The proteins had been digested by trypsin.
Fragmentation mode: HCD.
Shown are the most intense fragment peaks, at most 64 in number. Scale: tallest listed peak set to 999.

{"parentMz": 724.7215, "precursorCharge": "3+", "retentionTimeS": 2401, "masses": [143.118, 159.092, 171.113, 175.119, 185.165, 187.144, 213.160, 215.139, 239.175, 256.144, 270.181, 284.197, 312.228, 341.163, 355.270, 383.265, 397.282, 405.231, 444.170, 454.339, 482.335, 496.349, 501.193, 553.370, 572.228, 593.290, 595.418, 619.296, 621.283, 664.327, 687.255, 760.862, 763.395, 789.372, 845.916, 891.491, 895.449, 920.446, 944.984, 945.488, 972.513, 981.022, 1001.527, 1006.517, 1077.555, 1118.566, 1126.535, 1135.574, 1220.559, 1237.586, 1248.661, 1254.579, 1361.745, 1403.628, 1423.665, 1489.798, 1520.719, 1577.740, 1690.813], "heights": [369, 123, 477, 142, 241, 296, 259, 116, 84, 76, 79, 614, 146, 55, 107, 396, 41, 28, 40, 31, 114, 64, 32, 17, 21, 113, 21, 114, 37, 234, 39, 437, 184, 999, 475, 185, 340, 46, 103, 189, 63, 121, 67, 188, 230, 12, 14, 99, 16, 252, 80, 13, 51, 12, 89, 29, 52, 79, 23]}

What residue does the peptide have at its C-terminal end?
Arginine, i.e. R.

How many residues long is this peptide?
Length: 20 residues.

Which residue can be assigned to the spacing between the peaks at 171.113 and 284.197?
With a residue mass of 113.084, leucine or isoleucine (L/I) matches the gap of 113.084.

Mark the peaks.
m/z 175.119: y1 +R
m/z 405.231: y3 +MV
m/z 593.290: y5 +GM
m/z 664.327: y6 +A
m/z 763.395: y7 +V
m/z 891.491: y8 +K
m/z 1006.517: y9 +D
m/z 1077.555: y10 +A
m/z 1237.586: y11 +C[Carbamidomethyl]
m/z 619.296: y11²⁺
m/z 1423.665: y12 +W
m/z 1520.719: y13 +P
m/z 760.862: y13²⁺
m/z 1577.740: y14 +G
m/z 789.372: y14²⁺
m/z 1690.813: y15 +L
m/z 845.916: y15²⁺
m/z 895.449: y16²⁺ +V
m/z 944.984: y17²⁺ +V
m/z 1001.527: y18²⁺ +L
m/z 171.113: b2 +AV
m/z 284.197: b3 +L
m/z 383.265: b4 +V
m/z 482.335: b5 +V
m/z 595.418: b6 +L
m/z 1220.559: y11-NH3
m/z 143.118: a2
m/z 355.270: a4
m/z 454.339: a5
m/z 185.165: VL-CO internal
m/z 213.160: VL internal
m/z 270.181: VLG internal
m/z 312.228: VLV internal
m/z 341.163: GPW internal
m/z 444.170: PWC[Carbamidomethyl] internal
m/z 501.193: GPWC[Carbamidomethyl] internal
m/z 159.092: Imm-W
m/z 945.488: y17²⁺ M+1

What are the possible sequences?
AVLVVLGPWC[Carbamidomethyl]ADKVAGMMVR
Reliability: 99%